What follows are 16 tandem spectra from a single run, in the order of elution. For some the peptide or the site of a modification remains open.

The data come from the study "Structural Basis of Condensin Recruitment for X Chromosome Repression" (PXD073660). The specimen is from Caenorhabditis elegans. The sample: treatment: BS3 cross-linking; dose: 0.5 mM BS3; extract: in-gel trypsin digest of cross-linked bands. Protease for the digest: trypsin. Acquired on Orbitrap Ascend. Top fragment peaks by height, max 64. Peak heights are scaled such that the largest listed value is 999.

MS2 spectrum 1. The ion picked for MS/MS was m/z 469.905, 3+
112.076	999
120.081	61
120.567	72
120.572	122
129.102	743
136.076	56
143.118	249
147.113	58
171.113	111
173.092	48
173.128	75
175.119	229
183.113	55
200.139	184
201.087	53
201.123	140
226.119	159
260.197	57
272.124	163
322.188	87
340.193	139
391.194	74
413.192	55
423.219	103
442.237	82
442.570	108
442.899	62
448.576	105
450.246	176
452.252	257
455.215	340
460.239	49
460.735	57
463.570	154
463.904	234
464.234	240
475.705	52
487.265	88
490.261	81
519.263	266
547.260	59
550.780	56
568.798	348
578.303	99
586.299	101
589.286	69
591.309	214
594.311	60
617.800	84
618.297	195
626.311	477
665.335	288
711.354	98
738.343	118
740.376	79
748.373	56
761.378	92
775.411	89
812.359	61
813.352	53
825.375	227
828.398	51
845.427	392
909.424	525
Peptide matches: {"K[+27.9949]DVKPM[+15.9949]SQQFR": "80%", "[+27.9949]-KDVKPM[+15.9949]SQQFR": "10%"}
The doubt is over which residue is modified.
Protein match: Zinc finger protein sdc-3 (sdc-3, P34706)
Annotated peaks (best match):
| m/z | ion |
|---|---|
| 175.119 | y_1 |
| 322.188 | y_2 |
| 450.246 | y_3 |
| 578.303 | y_4 |
| 665.335 | y_5 |
| 909.424 | y_7 |
| 455.215 | y_7^2+ |
| 519.263 | y_8^2+ |
| 568.798 | y_9^2+ |
| 626.311 | y_10^2+ |
| 272.124 | b_2 |
| 748.373 | y_6-CH4SO |
| 845.427 | y_7-CH4SO |
| 423.219 | y_7-CH4SO^2+ |
| 487.265 | y_8-CH4SO^2+ |
| 594.311 | y_10-CH4SO^2+ |
| 617.800 | y_10-NH3^2+ |
| 129.102 | a_1 |
| 448.576 | precursor-CH4SO^3+ |
| 463.904 | precursor-H2O^3+ |
| 464.234 | precursor-NH3^3+ |
| 120.081 | imm(F) |

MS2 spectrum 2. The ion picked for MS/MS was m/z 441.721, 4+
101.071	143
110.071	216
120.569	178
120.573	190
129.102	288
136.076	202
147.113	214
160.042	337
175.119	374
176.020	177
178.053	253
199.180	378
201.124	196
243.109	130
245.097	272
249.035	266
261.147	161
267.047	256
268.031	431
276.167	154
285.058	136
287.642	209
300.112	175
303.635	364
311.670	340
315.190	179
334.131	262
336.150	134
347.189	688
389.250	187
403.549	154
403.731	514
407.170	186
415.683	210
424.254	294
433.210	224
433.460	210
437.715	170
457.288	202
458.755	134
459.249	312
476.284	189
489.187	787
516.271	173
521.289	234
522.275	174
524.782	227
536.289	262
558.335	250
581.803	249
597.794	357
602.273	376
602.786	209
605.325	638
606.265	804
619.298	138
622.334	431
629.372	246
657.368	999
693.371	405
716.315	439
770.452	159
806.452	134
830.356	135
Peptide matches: {"C[+57.0215]RD[+57.0215]LNNQLATAM[+15.9949]RK": "40%", "[+57.0215]-C[+57.0215]RDLNNQLATAM[+15.9949]RK": "30%"}
The doubt is over which residue is modified.
Annotated peaks (best match):
| m/z | ion |
|---|---|
| 147.113 | y_1 |
| 521.289 | y_4 |
| 261.147 | y_4^2+ |
| 622.334 | y_5 |
| 311.670 | y_5^2+ |
| 693.371 | y_6 |
| 347.189 | y_6^2+ |
| 806.452 | y_7 |
| 403.731 | y_7^2+ |
| 524.782 | y_9^2+ |
| 581.803 | y_10^2+ |
| 489.187 | b_3 |
| 245.097 | b_3^2+ |
| 602.273 | b_4 |
| 716.315 | b_5 |
| 830.356 | b_6 |
| 415.683 | b_6^2+ |
| 129.102 | y_1-H2O |
| 457.288 | y_4-CH4SO |
| 558.335 | y_5-CH4SO |
| 629.372 | y_6-CH4SO |
| 315.190 | y_6-CH4SO^2+ |
| 458.755 | y_8-H2O^2+ |
| 459.249 | y_8-NH3^2+ |
| 516.271 | y_9-NH3^2+ |
| 300.112 | b_2-NH3 |
| 407.170 | b_6-NH3^2+ |
| 101.071 | imm(Q) |

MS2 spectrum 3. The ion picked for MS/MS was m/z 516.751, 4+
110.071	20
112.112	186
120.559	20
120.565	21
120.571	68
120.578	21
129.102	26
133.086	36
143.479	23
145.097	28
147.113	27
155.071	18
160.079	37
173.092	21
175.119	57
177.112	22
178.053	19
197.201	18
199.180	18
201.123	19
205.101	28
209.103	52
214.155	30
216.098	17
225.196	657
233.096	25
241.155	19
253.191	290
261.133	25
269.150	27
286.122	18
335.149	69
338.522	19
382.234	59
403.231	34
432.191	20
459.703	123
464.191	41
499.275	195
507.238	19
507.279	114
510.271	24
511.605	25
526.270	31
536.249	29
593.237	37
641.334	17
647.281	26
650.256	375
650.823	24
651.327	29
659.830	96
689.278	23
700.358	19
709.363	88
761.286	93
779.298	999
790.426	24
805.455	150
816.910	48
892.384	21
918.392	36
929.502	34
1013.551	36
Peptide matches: {"MTAQSQVSW[+31.9898]AHPEYIKR": "40%"}
Annotated peaks:
| m/z | ion |
|---|---|
| 175.119 | y_1 |
| 805.455 | y_6 |
| 403.231 | y_6^2+ |
| 1013.551 | y_8 |
| 507.279 | y_8^2+ |
| 338.522 | y_8^3+ |
| 659.830 | y_10^2+ |
| 709.363 | y_11^2+ |
| 816.910 | y_13^2+ |
| 233.096 | b_2 |
| 432.191 | b_4 |
| 647.281 | b_6 |
| 650.823 | y_10-H2O^2+ |
| 700.358 | y_11-H2O^2+ |
| 286.122 | b_3-H2O |
| 205.101 | a_2 |
| 110.071 | imm(H) |
| 651.327 | y_10-H2O^2+ iso1 |

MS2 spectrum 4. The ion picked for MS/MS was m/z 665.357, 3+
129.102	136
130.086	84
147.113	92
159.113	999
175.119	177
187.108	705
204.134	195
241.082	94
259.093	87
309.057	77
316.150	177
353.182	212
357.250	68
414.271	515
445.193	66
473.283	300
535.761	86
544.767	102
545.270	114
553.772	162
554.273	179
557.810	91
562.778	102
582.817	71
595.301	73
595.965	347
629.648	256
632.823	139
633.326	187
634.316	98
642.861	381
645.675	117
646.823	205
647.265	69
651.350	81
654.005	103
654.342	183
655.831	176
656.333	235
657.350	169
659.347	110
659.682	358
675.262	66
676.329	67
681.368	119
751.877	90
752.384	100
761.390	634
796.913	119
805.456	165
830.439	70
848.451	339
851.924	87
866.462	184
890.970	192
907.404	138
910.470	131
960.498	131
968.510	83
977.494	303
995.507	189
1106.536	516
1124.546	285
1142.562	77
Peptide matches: {"[+57.0215]-RPQIEAQQRELDALNR": "25%"}
Annotated peaks:
| m/z | ion |
|---|---|
| 175.119 | y_1 |
| 473.283 | y_4 |
| 830.439 | y_7 |
| 657.350 | y_11^2+ |
| 890.970 | y_15^2+ |
| 681.368 | b_5 |
| 582.817 | b_9^2+ |
| 761.390 | b_12^2+ |
| 796.913 | b_13^2+ |
| 910.470 | b_15^2+ |
| 752.384 | b_12-H2O^2+ |
| 659.347 | precursor-H2O^3+ |
| 659.682 | precursor-NH3^3+ |

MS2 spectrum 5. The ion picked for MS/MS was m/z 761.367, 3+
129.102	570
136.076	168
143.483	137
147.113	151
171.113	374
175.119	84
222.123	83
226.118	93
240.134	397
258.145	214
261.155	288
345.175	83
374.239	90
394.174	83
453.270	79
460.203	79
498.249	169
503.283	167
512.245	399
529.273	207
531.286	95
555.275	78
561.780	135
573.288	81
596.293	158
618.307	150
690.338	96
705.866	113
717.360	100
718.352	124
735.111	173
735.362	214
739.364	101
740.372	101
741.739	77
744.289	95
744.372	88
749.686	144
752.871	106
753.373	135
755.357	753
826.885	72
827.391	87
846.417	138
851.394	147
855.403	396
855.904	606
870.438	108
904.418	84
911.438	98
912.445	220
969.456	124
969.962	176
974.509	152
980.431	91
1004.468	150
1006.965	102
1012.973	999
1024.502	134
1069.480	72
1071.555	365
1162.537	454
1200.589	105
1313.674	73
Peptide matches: {"[+42.0106]-SKSDIGSADNYQKEVDEINK": "80%", "SK[+42.0106]SDIGSADNYQKEVDEINK": "5%"}
The doubt is over which residue is modified.
Protein match: Mitotic chromosome and X-chromosome-associated protein mix-1 (mix-1, Q09591)
Annotated peaks (best match):
| m/z | ion |
|---|---|
| 147.113 | y_1 |
| 261.155 | y_2 |
| 374.239 | y_3 |
| 503.283 | y_4 |
| 618.307 | y_5 |
| 846.417 | y_7 |
| 974.509 | y_8 |
| 690.338 | y_11^2+ |
| 826.885 | y_14^2+ |
| 855.403 | y_15^2+ |
| 969.456 | y_17^2+ |
| 1012.973 | y_18^2+ |
| 718.352 | y_19^3+ |
| 258.145 | b_2 |
| 345.175 | b_3 |
| 460.203 | b_4 |
| 573.288 | b_5 |
| 129.102 | y_1-H2O |
| 1004.468 | y_18-NH3^2+ |
| 240.134 | b_2-H2O |
| 555.275 | b_5-H2O |
| 755.357 | precursor-H2O^3+ |
| 171.113 | internal IG |
| 136.076 | imm(Y) |
| 827.391 | y_14^2+ iso1 |
| 855.904 | y_15^2+ iso1 |
| 969.962 | y_17^2+ iso1 |

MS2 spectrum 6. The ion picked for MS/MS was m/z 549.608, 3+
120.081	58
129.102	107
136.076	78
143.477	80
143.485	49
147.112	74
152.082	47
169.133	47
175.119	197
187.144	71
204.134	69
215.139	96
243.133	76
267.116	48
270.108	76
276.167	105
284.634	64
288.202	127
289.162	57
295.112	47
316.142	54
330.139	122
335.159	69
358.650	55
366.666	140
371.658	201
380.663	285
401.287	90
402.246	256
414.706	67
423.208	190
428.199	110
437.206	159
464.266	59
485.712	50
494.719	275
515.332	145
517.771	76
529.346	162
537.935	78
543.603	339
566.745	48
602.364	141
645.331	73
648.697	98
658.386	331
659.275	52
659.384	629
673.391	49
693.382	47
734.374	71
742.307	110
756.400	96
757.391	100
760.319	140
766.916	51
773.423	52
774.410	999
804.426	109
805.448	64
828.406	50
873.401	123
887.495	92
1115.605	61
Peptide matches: {"EAPYDPSK[+42.0106]DSILNR": "35%"}
Annotated peaks:
| m/z | ion |
|---|---|
| 175.119 | y_1 |
| 289.162 | y_2 |
| 402.246 | y_3 |
| 515.332 | y_4 |
| 602.364 | y_5 |
| 887.495 | y_7 |
| 760.319 | b_7 |
| 566.745 | b_10^2+ |
| 742.307 | b_7-H2O |
| 543.603 | precursor-H2O^3+ |
| 136.076 | imm(Y) |

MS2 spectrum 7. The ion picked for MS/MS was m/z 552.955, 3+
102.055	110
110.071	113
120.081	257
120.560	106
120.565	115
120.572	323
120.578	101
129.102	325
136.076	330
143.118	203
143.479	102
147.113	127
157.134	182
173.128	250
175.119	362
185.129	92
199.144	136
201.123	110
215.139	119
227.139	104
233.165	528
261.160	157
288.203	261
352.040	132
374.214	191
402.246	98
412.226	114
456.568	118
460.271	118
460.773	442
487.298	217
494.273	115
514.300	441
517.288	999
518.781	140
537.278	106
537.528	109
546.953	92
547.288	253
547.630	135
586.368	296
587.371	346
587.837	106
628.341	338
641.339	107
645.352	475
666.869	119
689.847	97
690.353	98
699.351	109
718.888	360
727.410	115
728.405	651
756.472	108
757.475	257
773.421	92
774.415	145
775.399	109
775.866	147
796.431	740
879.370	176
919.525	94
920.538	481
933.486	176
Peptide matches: {"LFDKIH[+15.9949]C[+57.0215]VNPEIR": "70%"}
Annotated peaks:
| m/z | ion |
|---|---|
| 175.119 | y_1 |
| 288.203 | y_2 |
| 514.300 | y_4 |
| 628.341 | y_5 |
| 727.410 | y_6 |
| 641.339 | y_10^2+ |
| 261.160 | b_2 |
| 689.847 | y_11-H2O^2+ |
| 233.165 | a_2 |
| 546.953 | precursor-H2O^3+ |
| 102.055 | imm(E) |
| 110.071 | imm(H) |
| 120.081 | imm(F) |
| 690.353 | y_11-H2O^2+ iso1 |

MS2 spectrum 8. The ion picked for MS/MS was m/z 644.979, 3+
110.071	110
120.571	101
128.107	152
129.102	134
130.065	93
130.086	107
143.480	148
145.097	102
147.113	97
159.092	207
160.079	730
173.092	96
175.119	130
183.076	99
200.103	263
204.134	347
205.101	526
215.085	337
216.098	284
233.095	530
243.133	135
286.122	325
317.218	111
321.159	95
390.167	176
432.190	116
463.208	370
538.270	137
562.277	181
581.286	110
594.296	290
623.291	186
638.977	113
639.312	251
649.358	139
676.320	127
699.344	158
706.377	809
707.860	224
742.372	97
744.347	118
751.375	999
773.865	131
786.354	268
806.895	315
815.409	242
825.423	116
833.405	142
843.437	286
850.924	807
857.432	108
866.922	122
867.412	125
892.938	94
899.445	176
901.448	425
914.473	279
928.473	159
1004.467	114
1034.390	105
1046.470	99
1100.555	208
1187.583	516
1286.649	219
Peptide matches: {"MTAQSQVSWAHPE[+57.0215]YIK": "30%", "MTAQSQVSWAH[+57.0215]PEYIK": "20%", "MTAQSQVSWAHPEYIK[+57.0215]": "5%"}
The doubt is over which residue is modified.
Annotated peaks (best match):
| m/z | ion |
|---|---|
| 147.113 | y_1 |
| 706.377 | y_5 |
| 843.437 | y_6 |
| 914.473 | y_7 |
| 1100.555 | y_8 |
| 1187.583 | y_9 |
| 594.296 | y_9^2+ |
| 1286.649 | y_10 |
| 707.860 | y_11^2+ |
| 751.375 | y_12^2+ |
| 815.409 | y_13^2+ |
| 850.924 | y_14^2+ |
| 901.448 | y_15^2+ |
| 233.095 | b_2 |
| 432.190 | b_4 |
| 129.102 | y_1-H2O |
| 130.086 | y_1-NH3 |
| 825.423 | y_6-H2O |
| 699.344 | y_11-NH3^2+ |
| 742.372 | y_12-H2O^2+ |
| 806.895 | y_13-NH3^2+ |
| 892.938 | y_15-NH3^2+ |
| 215.085 | b_2-H2O |
| 286.122 | b_3-H2O |
| 205.101 | a_2 |
| 638.977 | precursor-H2O^3+ |
| 145.097 | internal TA-CO |
| 173.092 | internal TA |
| 200.103 | internal AQ |
| 216.098 | internal QS |
| 110.071 | imm(H) |
| 159.092 | imm(W) |
| 639.312 | precursor-H2O^3+ iso1 |

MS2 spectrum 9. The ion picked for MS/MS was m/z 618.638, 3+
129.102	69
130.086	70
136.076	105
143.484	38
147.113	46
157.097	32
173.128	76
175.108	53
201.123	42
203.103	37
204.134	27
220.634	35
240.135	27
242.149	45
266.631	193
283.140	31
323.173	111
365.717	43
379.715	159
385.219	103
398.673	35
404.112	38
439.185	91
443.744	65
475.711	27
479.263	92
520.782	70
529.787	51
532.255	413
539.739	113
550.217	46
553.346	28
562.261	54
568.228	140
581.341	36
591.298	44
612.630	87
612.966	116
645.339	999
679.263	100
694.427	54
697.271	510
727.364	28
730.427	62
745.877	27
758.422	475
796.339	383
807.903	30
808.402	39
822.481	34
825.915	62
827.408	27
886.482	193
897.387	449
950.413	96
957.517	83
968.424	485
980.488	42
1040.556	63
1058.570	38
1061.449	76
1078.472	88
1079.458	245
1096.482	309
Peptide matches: {"REVM[+15.9949]LLQATVEEM[+31.9898]EK": "90%"}
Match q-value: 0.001 | Protein match: Mitotic chromosome and X-chromosome-associated protein mix-1 (mix-1, Q09591)
Annotated peaks:
| m/z | ion |
|---|---|
| 147.113 | y_1 |
| 439.185 | y_3 |
| 568.228 | y_4 |
| 697.271 | y_5 |
| 796.339 | y_6 |
| 398.673 | y_6^2+ |
| 897.387 | y_7 |
| 968.424 | y_8 |
| 1096.482 | y_9 |
| 385.219 | b_3 |
| 532.255 | b_4 |
| 266.631 | b_4^2+ |
| 645.339 | b_5 |
| 323.173 | b_5^2+ |
| 758.422 | b_6 |
| 379.715 | b_6^2+ |
| 886.482 | b_7 |
| 443.744 | b_7^2+ |
| 957.517 | b_8 |
| 479.263 | b_8^2+ |
| 1058.570 | b_9 |
| 529.787 | b_9^2+ |
| 129.102 | y_1-H2O |
| 130.086 | y_1-NH3 |
| 550.217 | y_4-H2O |
| 679.263 | y_5-H2O |
| 950.413 | y_8-H2O |
| 475.711 | y_8-H2O^2+ |
| 1078.472 | y_9-H2O |
| 1079.458 | y_9-NH3 |
| 539.739 | y_9-H2O^2+ |
| 581.341 | b_5-CH4SO |
| 694.427 | b_6-CH4SO |
| 822.481 | b_7-CH4SO |
| 1040.556 | b_9-H2O |
| 520.782 | b_9-H2O^2+ |
| 730.427 | a_6 |
| 612.630 | precursor-H2O^3+ |
| 612.966 | precursor-NH3^3+ |
| 173.128 | internal TV-CO |
| 201.123 | internal TV |
| 242.149 | internal LQ |

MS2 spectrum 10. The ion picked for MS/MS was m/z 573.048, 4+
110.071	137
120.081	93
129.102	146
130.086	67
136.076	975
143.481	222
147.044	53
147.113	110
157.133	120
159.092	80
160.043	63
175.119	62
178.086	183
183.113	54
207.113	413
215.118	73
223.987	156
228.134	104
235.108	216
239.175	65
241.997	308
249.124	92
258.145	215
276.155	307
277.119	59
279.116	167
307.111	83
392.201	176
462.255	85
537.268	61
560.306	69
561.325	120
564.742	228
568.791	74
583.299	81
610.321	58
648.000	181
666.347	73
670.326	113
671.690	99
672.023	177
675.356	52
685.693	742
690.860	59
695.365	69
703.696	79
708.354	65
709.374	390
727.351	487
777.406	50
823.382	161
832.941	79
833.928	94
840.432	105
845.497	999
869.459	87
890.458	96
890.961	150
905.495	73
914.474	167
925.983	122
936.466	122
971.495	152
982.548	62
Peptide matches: {"YALNYQRPPLHIDK[+42.0106]FDEK": "80%"}
Annotated peaks:
| m/z | ion |
|---|---|
| 147.113 | y_1 |
| 276.155 | y_2 |
| 708.354 | y_5 |
| 823.382 | y_6 |
| 936.466 | y_7 |
| 537.268 | y_8^2+ |
| 690.860 | y_11^2+ |
| 832.941 | y_13^2+ |
| 914.474 | y_14^2+ |
| 971.495 | y_15^2+ |
| 648.000 | y_15^3+ |
| 685.693 | y_16^3+ |
| 709.374 | y_17^3+ |
| 235.108 | b_2 |
| 129.102 | y_1-H2O |
| 130.086 | y_1-NH3 |
| 258.145 | y_2-H2O |
| 207.113 | a_2 |
| 568.791 | precursor-NH3^4+ |
| 228.134 | internal LN |
| 110.071 | imm(H) |
| 120.081 | imm(F) |
| 136.076 | imm(Y) |

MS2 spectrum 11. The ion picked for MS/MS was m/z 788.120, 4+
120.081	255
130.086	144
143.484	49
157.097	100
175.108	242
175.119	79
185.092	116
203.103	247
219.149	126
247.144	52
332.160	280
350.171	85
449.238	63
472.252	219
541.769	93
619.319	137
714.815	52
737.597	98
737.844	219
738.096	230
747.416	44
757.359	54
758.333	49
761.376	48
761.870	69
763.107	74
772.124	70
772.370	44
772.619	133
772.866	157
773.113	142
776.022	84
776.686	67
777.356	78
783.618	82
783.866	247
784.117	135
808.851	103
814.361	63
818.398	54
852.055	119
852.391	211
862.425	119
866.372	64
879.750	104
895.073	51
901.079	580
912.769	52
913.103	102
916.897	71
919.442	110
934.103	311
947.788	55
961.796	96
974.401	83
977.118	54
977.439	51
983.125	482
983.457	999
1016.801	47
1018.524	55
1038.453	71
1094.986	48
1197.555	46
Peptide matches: unknown

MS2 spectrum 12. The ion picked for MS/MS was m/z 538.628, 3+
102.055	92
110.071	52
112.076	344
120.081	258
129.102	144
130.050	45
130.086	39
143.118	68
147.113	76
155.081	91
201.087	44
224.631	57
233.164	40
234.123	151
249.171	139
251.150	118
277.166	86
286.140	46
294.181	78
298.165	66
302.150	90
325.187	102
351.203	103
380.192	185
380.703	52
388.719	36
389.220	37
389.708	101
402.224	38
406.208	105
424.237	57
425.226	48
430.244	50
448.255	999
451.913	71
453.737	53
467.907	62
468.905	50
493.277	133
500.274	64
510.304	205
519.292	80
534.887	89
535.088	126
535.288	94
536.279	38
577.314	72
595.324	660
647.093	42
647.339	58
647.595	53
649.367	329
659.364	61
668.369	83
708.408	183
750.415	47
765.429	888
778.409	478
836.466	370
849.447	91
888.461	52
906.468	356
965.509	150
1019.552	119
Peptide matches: {"LHELK[+27.9949]EAGLFPGFK": "90%"}
Protein match: Chromosome condensation protein dpy-27 (dpy-27, P48996)
Annotated peaks:
| m/z | ion |
|---|---|
| 147.113 | y_1 |
| 294.181 | y_2 |
| 351.203 | y_3 |
| 448.255 | y_4 |
| 224.631 | y_4^2+ |
| 595.324 | y_5 |
| 298.165 | y_5^2+ |
| 708.408 | y_6 |
| 765.429 | y_7 |
| 836.466 | y_8 |
| 965.509 | y_9 |
| 251.150 | b_2 |
| 380.192 | b_3 |
| 493.277 | b_4 |
| 649.367 | b_5 |
| 325.187 | b_5^2+ |
| 778.409 | b_6 |
| 389.708 | b_6^2+ |
| 849.447 | b_7 |
| 425.226 | b_7^2+ |
| 906.468 | b_8 |
| 453.737 | b_8^2+ |
| 1019.552 | b_9 |
| 129.102 | y_1-H2O |
| 130.086 | y_1-NH3 |
| 430.244 | y_4-H2O |
| 380.703 | b_6-H2O^2+ |
| 888.461 | b_8-H2O |
| 750.415 | a_6 |
| 155.081 | internal PG |
| 201.087 | internal EA |
| 286.140 | internal K[+27.9949]E |
| 302.150 | internal FPG |
| 389.220 | internal AGLF |
| 536.279 | internal HELK[+27.9949] |
| 102.055 | imm(E) |
| 110.071 | imm(H) |
| 120.081 | imm(F) |

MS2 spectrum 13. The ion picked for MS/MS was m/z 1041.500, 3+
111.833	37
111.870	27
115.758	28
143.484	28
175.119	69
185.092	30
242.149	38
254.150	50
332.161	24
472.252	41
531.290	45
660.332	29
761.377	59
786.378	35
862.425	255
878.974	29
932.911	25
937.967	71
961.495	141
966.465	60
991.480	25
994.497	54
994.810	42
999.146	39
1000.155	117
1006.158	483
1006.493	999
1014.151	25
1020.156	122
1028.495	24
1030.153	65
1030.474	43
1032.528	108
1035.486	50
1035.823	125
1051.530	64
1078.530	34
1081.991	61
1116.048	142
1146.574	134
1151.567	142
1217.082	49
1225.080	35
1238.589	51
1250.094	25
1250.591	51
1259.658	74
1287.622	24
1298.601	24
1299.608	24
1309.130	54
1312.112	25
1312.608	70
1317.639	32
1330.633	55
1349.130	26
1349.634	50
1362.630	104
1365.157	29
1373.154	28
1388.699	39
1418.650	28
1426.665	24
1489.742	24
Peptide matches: {"[+42.0106]-GTLQTM[+15.9949]MAENIRDNTELNAVTTELQDR": "25%", "[+42.0106]-GTLQTMM[+15.9949]AENIRDNTELNAVTTELQDR": "10%"}
The doubt is over which residue is modified.
Annotated peaks (best match):
| m/z | ion |
|---|---|
| 175.119 | y_1 |
| 531.290 | y_4 |
| 660.332 | y_5 |
| 761.377 | y_6 |
| 862.425 | y_7 |
| 961.495 | y_8 |
| 1032.528 | y_9 |
| 1146.574 | y_10 |
| 1259.658 | y_11 |
| 1388.699 | y_12 |
| 1489.742 | y_13 |
| 937.967 | y_16^2+ |
| 994.497 | y_17^2+ |
| 1051.530 | y_18^2+ |
| 1116.048 | y_19^2+ |
| 1151.567 | y_20^2+ |
| 1217.082 | y_21^2+ |
| 1020.156 | precursor-CH4SO^3+ |
| 1035.486 | precursor-H2O^3+ |
| 1035.823 | precursor-NH3^3+ |

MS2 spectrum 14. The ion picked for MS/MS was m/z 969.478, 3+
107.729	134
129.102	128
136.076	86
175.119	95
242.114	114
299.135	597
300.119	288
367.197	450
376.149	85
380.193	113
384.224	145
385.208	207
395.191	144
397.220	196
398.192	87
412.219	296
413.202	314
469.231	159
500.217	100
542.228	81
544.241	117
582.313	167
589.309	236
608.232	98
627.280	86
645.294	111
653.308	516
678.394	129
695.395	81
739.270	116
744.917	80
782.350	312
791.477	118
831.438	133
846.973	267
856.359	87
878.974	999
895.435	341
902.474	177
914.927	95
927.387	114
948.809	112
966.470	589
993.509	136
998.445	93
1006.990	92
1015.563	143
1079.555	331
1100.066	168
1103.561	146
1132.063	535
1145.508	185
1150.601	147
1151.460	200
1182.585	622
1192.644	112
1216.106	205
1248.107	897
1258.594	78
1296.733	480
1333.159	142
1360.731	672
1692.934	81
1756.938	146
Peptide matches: {"[+26.0157]-TNGIMTGGYNDPGNKPALIALEPM[+15.9949]YAR": "65%"}
Annotated peaks:
| m/z | ion |
|---|---|
| 175.119 | y_1 |
| 653.308 | y_5 |
| 782.350 | y_6 |
| 895.435 | y_7 |
| 966.470 | y_8 |
| 1079.555 | y_9 |
| 1192.644 | y_10 |
| 1360.731 | y_12 |
| 744.917 | y_13^2+ |
| 1756.938 | y_16 |
| 878.974 | y_16^2+ |
| 993.509 | y_18^2+ |
| 1103.561 | y_20^2+ |
| 1132.063 | y_21^2+ |
| 1182.585 | y_22^2+ |
| 1248.107 | y_23^2+ |
| 1333.159 | y_25^2+ |
| 242.114 | b_2 |
| 299.135 | b_3 |
| 412.219 | b_4 |
| 589.309 | y_5-CH4SO |
| 831.438 | y_7-CH4SO |
| 902.474 | y_8-CH4SO |
| 1015.563 | y_9-CH4SO |
| 1296.733 | y_12-CH4SO |
| 1692.934 | y_16-CH4SO |
| 846.973 | y_16-CH4SO^2+ |
| 1100.066 | y_21-CH4SO^2+ |
| 1216.106 | y_23-CH4SO^2+ |
| 395.191 | b_4-NH3 |
| 627.280 | b_6-NH3 |
| 384.224 | a_4 |
| 397.220 | internal PGNK |
| 136.076 | imm(Y) |

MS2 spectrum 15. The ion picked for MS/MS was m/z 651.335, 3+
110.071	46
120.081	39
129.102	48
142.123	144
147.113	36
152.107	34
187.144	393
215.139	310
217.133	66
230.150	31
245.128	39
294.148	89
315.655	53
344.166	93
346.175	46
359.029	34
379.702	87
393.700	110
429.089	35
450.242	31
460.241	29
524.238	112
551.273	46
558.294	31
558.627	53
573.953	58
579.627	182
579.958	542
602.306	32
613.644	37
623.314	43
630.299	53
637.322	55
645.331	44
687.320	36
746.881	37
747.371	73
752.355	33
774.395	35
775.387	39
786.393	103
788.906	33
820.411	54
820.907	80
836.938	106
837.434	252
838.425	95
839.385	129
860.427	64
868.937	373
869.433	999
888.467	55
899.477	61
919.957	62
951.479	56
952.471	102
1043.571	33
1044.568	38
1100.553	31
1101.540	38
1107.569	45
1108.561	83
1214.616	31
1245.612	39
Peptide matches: {"ITPFTFHGVISN[+0.9840]ITEM[+15.9949]K": "99%"}
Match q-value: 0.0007 | Protein match: Zinc finger protein sdc-3 (sdc-3, P34706)
Annotated peaks:
| m/z | ion |
|---|---|
| 147.113 | y_1 |
| 294.148 | y_2 |
| 524.238 | y_4 |
| 637.322 | y_5 |
| 752.355 | y_6 |
| 839.385 | y_7 |
| 952.471 | y_8 |
| 1108.561 | y_10 |
| 1245.612 | y_11 |
| 623.314 | y_11^2+ |
| 747.371 | y_13^2+ |
| 820.907 | y_14^2+ |
| 869.433 | y_15^2+ |
| 579.958 | y_15^3+ |
| 919.957 | y_16^2+ |
| 613.644 | y_16^3+ |
| 215.139 | b_2 |
| 129.102 | y_1-H2O |
| 230.150 | y_2-CH4SO |
| 460.241 | y_4-CH4SO |
| 775.387 | y_7-CH4SO |
| 888.467 | y_8-CH4SO |
| 1044.568 | y_10-CH4SO |
| 788.906 | y_14-CH4SO^2+ |
| 837.434 | y_15-CH4SO^2+ |
| 860.427 | y_15-H2O^2+ |
| 187.144 | a_2 |
| 645.331 | precursor-H2O^3+ |
| 217.133 | internal PF-CO |
| 245.128 | internal PF |
| 346.175 | internal TPF |
| 110.071 | imm(H) |
| 120.081 | imm(F) |

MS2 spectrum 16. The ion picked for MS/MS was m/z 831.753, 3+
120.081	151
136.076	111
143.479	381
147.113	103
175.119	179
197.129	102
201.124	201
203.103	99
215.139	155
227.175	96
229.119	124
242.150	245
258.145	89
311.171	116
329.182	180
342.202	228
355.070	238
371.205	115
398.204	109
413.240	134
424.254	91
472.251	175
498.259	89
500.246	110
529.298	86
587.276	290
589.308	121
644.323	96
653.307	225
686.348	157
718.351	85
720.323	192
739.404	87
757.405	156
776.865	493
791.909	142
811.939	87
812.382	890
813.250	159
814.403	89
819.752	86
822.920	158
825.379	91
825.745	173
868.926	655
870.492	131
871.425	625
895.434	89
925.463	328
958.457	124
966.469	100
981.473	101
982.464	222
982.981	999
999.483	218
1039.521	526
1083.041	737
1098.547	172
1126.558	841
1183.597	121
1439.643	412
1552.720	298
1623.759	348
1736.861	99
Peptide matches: {"AGLSSIDLLALD[-18.0106]EDVQGQVSESHK": "30%", "AGLSSIDLLALDED[-18.0106]VQGQVSESHK": "30%", "AGLSSIDLLALDE[-18.0106]DVQGQVSESHK": "25%"}
The doubt is over which residue is modified.
Protein match: Zinc finger protein sdc-3 (sdc-3, P34706)
Annotated peaks (best match):
| m/z | ion |
|---|---|
| 147.113 | y_1 |
| 371.205 | y_3 |
| 500.246 | y_4 |
| 587.276 | y_5 |
| 686.348 | y_6 |
| 814.403 | y_7 |
| 871.425 | y_8 |
| 999.483 | y_9 |
| 1098.547 | y_10 |
| 1439.643 | y_13 |
| 720.323 | y_13^2+ |
| 1552.720 | y_14 |
| 776.865 | y_14^2+ |
| 1623.759 | y_15 |
| 812.382 | y_15^2+ |
| 1736.861 | y_16 |
| 868.926 | y_16^2+ |
| 925.463 | y_17^2+ |
| 982.981 | y_18^2+ |
| 1039.521 | y_19^2+ |
| 1083.041 | y_20^2+ |
| 1126.558 | y_21^2+ |
| 242.150 | b_3 |
| 329.182 | b_4 |
| 529.298 | b_6 |
| 644.323 | b_7 |
| 757.405 | b_8 |
| 870.492 | b_9 |
| 981.473 | y_9-H2O |
| 982.464 | y_9-NH3 |
| 311.171 | b_4-H2O |
| 398.204 | b_5-H2O |
| 739.404 | b_8-H2O |
| 825.745 | precursor-H2O^3+ |
| 201.124 | internal LS |
| 227.175 | internal LL |
| 229.119 | internal ID |
| 258.145 | internal GLS |
| 342.202 | internal IDL |
| 413.240 | internal DLLA |